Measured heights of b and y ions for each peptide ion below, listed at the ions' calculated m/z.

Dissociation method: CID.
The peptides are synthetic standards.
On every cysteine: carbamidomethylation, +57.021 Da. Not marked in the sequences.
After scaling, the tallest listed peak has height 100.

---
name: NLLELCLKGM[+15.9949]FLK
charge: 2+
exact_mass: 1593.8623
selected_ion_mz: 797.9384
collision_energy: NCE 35
peak_list:
  341.218: 26.7  # b3
  407.265: 13.3  # y3
  470.261: 26.7  # b4
  554.301: 13.3  # y4
  563.312: 13.3  # y9^2+
  583.345: 13.3  # b5
  594.809: 13.3  # b10^2+
  611.322: 80.0  # y5
  627.833: 26.7  # y10^2+
  668.344: 13.3  # b11^2+
  684.375: 100.0  # y11^2+
  724.886: 13.3  # b12^2+
  739.417: 40.0  # y6
  740.917: 33.3  # y12^2+
  743.376: 26.7  # b6
  852.501: 26.7  # y7
  856.460: 20.0  # b7
  984.555: 6.7  # b8
  1012.532: 66.7  # y8
  1041.576: 13.3  # b9
  1125.616: 53.3  # y9
  1188.612: 13.3  # b10
  1254.658: 46.7  # y10
  1335.680: 6.7  # b11
  1367.743: 13.3  # y11
  1448.764: 20.0  # b12

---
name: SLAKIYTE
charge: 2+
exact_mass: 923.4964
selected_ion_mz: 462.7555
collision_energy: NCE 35
peak_list:
  148.060: 6.0  # y1
  201.123: 34.0  # b2
  249.108: 11.0  # y2
  272.160: 4.0  # b3
  362.697: 2.0  # y6^2+
  389.229: 5.0  # b7^2+
  400.255: 3.0  # b4
  412.171: 5.0  # y3
  419.239: 11.0  # y7^2+
  513.340: 6.0  # b5
  525.255: 3.0  # y4
  653.350: 9.0  # y5
  676.403: 14.0  # b6
  724.388: 100.0  # y6
  777.451: 18.0  # b7

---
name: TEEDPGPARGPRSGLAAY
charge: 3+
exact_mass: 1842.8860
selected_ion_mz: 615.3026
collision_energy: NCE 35
peak_list:
  182.081: 4.8  # y1
  231.098: 10.7  # b2
  253.118: 3.6  # y2
  360.140: 2.4  # b3
  475.167: 14.3  # b4
  524.288: 1.2  # y10^2+
  559.807: 3.6  # y11^2+
  572.220: 3.6  # b5
  581.293: 1.2  # y6
  636.844: 8.3  # y13^2+
  685.370: 64.3  # y14^2+
  742.884: 21.4  # y15^2+
  760.876: 7.1  # b15^2+
  796.395: 22.6  # b16^2+
  797.331: 29.8  # b8
  807.405: 66.7  # y16^2+
  831.913: 100.0  # b17^2+
  871.926: 4.8  # y17^2+

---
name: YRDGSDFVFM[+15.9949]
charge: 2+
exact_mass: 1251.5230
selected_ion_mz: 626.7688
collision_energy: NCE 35
peak_list:
  313.122: 54.0  # y2
  320.172: 2.0  # b2
  412.190: 7.0  # y3
  435.199: 1.0  # b3
  470.712: 2.0  # b8^2+
  492.220: 2.0  # b4
  544.246: 7.0  # b9^2+
  545.237: 2.0  # y9^2+
  559.258: 6.0  # y4
  579.252: 3.0  # b5
  674.285: 1.0  # y5
  694.279: 9.0  # b6
  761.317: 1.0  # y6
  818.339: 1.0  # y7
  841.348: 19.0  # b7
  933.366: 3.0  # y8
  940.416: 100.0  # b8
  1087.484: 46.0  # b9
  1089.467: 2.0  # y9